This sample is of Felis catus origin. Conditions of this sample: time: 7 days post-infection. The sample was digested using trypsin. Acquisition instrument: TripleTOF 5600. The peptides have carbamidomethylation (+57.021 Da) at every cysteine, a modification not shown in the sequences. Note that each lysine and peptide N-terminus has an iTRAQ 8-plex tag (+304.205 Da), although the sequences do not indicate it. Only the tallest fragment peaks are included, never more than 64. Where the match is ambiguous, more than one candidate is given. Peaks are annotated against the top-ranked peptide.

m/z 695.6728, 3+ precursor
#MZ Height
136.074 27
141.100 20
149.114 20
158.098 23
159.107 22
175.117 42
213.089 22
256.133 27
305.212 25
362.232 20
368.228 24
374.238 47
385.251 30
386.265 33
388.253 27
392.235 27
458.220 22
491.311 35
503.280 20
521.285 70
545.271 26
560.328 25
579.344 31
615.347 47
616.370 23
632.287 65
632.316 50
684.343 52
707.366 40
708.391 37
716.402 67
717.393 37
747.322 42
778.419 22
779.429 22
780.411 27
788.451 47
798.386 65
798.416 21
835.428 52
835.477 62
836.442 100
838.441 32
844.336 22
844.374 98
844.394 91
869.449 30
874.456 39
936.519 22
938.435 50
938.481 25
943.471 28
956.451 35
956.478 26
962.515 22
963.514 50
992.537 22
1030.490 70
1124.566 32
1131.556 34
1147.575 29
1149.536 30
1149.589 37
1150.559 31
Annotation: 136.074 (immonium Y) | 175.117 (y1+) | 305.212 (cleaved tag) | 503.280 (b2-H2O+) | 521.285 (b2+) | 545.271 (y5+) | 632.287 (y6+) | 684.343 (b3+) | 747.322 (y7+) | 798.386 (b4+) | 844.374 (y8+) | 938.435 (b6-H2O+) | 956.451 (b6+) | 1030.490 (y10+) | 1124.566 (b8-H2O+)
Likeliest peptide: TDYNASVSVPDSSGPER
Assignment confidence: very high, 99%
Lower-ranked matches: none found
Elemental formula: C80[13C]7H137N24[15N]O34
Intensity explained: 30%
Cleavages seen: 10 of 16
Source protein: Heterogeneous nuclear ribonucleoprotein K (HNRNPK, A0ABI7WK84)
Neutral mass: 2083.997 Da
Stretches of unproven order: T1-D2, A5-S6, S8-V9, S13-E16